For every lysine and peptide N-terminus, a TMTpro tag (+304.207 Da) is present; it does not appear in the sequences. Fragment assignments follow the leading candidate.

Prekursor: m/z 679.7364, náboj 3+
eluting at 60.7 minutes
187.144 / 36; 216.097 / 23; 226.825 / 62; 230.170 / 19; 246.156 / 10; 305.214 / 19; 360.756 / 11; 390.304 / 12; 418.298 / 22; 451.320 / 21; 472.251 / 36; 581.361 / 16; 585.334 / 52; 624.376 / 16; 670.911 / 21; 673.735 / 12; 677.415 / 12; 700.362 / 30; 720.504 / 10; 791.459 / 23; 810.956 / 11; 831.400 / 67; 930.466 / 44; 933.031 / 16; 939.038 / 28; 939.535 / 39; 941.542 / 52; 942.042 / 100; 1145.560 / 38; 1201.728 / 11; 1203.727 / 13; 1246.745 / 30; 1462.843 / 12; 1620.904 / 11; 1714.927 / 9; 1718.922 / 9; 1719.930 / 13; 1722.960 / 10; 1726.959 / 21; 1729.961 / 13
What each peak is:
1246.75 y9
791.46 b5
418.30 b1
305.21 whole tag
673.74 precursor-18^3
390.30 a1
677.42 b4
360.76 y3^2
720.50 y3
Best candidate: ISATNPGGLSDKLR
Probability: 0.90
Lower-ranked matches: none in contention
Molecular formula: C76[13C]14H155N21[15N]4O27 | Calculated monoisotopic mass: 2036.1875 Da | Matched intensity: 15% | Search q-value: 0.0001

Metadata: Cleavage enzyme: trypsin. The peptides were measured on Orbitrap Fusion Lumos.